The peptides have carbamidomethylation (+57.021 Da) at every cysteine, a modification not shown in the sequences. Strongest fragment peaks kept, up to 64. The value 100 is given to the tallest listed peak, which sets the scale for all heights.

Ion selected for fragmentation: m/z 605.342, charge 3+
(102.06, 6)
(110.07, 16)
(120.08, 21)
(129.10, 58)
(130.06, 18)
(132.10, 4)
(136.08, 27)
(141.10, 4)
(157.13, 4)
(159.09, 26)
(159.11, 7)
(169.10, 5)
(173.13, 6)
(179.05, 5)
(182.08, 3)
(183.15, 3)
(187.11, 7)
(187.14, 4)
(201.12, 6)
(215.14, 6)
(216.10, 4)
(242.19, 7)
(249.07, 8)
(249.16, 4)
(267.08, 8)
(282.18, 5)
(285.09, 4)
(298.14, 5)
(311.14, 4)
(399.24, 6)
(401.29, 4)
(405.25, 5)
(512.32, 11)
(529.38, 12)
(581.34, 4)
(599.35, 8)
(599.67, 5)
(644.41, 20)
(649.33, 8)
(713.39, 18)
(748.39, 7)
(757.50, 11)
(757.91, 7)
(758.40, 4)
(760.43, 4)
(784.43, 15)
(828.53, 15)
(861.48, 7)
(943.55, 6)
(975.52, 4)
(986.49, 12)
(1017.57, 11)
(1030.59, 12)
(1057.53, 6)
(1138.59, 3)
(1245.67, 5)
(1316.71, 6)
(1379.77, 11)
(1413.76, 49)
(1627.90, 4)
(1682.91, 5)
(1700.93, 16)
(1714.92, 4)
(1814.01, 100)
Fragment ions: parent at 1814.01, y5 at 644.41, b6 at 713.39, b7 at 784.43, y7 at 828.53, y4 at 529.38, b9 at 986.49, y9 at 1030.59, b4 at 512.32, y6 at 757.50, b5 at 599.35, y8 at 943.55, E immonium at 102.06, b10 at 1057.53, b3 at 399.24, b15 at 1682.91, parent-NH3³⁺ at 599.67, b5-H2O at 581.34, y1 at 132.10, y3 at 401.29
Sequence: RELISNASDALDKIRL
Match confidence: 99%
Lower-ranked matches: -
Elemental formula: C77H136N24O26; Theoretical neutral mass: 1813.0058 Da; Intensity explained: 40%; Residues whose order the peaks leave open: R1-L3, I14-R15

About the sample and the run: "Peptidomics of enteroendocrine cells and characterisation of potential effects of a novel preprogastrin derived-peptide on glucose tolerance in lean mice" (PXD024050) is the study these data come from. Sample source (organism): Mus musculus. Digestion protocol: none (no protease). The instrument in this experiment was Q Exactive.